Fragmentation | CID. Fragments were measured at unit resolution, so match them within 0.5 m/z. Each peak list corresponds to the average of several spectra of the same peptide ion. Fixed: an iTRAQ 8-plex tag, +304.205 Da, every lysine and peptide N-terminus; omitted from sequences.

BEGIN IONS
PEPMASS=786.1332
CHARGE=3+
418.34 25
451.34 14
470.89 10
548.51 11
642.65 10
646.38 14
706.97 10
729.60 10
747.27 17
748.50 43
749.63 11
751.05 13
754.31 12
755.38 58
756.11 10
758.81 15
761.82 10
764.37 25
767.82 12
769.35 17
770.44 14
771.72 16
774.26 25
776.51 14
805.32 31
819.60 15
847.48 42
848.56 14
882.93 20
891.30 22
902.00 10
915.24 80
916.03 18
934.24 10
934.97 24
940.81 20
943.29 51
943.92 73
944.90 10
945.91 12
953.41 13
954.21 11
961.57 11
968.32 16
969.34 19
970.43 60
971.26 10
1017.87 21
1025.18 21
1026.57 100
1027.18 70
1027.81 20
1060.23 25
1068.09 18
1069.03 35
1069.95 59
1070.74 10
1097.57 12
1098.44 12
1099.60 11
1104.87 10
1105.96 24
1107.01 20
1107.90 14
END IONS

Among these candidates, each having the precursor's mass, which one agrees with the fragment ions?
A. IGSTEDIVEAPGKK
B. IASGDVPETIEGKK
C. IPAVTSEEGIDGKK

IASGDVPETIEGKK, option B. Tally of matched b and y ions: 7 for A, 16 for B and 6 for C.

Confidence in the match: very high, 99%
Fragment assignments:
y1+ 451.34
y3+ 940.81
y4+ 1069.95
y6++ 642.65
y7++ 706.97
y8++ 755.38
y9++ 805.32
y11++ 891.30
y13++ 970.43
b1+ 418.34
b5+ 748.50
b6+ 847.48
a3+ 548.51
b5+ isotope 749.63
b6+ isotope 848.56